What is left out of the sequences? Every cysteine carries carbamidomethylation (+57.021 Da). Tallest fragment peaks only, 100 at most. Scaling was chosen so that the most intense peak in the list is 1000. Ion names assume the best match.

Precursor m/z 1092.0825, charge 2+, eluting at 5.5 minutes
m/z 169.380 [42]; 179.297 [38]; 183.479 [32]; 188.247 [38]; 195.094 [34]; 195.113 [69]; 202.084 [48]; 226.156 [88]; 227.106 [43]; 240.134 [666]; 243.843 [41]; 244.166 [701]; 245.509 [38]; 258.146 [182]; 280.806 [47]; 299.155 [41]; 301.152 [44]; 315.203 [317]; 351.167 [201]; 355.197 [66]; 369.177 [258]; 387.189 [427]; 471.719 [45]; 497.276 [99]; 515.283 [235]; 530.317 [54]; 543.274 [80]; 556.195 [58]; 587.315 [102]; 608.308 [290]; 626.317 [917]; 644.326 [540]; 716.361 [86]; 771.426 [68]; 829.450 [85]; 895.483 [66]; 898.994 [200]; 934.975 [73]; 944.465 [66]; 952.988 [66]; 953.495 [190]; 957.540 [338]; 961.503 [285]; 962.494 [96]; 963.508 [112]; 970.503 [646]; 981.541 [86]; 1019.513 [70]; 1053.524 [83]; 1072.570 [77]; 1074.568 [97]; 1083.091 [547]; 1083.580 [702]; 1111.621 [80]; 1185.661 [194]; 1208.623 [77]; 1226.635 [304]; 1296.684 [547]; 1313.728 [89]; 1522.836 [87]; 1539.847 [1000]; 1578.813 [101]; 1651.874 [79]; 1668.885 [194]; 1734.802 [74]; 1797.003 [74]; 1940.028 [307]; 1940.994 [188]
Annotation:
y2	244.17
y3	315.20
y6	587.32
y7	716.36
y8	829.45
y9	957.54
y10	1072.57
y11	1185.66
y12	1313.73
y14	1539.85
y15	1668.89
y16	1797.00
y16(2+)	898.99
y17(2+)	963.51
b2	258.15
b3	387.19
b4	515.28
b5	644.33
b9	1111.62
b10	1226.64
b16(2+)	934.98
b17	1940.03
b17(2+)	970.50
y2-H2O	226.16
y14-NH3	1522.84
y15-NH3	1651.87
b2-H2O	240.13
b3-H2O	369.18
b4-H2O	497.28
b5-H2O	626.32
b10-H2O	1208.62
b17-H2O(2+)	961.50
precursor-H2O(2+)	1083.09
precursor-NH3(2+)	1083.58
int. NS	202.08
int. EP	227.11
int. KEP	355.20
Best hit: EKEKEPEKLDKLENSAAPK
Reliability: 99%
Alternatives: nothing close
PTMs: none | Chemical formula: C94H159N25O34 | Theoretical neutral mass: 2182.1481 Da | Intensity explained: 78% | Bond coverage: 13 of 18 | Protein's organism: Homo sapiens | Precursor neutral mass: 2182.150 Da | Residues whose order the peaks leave open: E1-K2, P6-E7, N14-A16, P18-K19

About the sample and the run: organism=Homo sapiens. Protease for the digest: trypsin. Peptide fragmentation: HCD.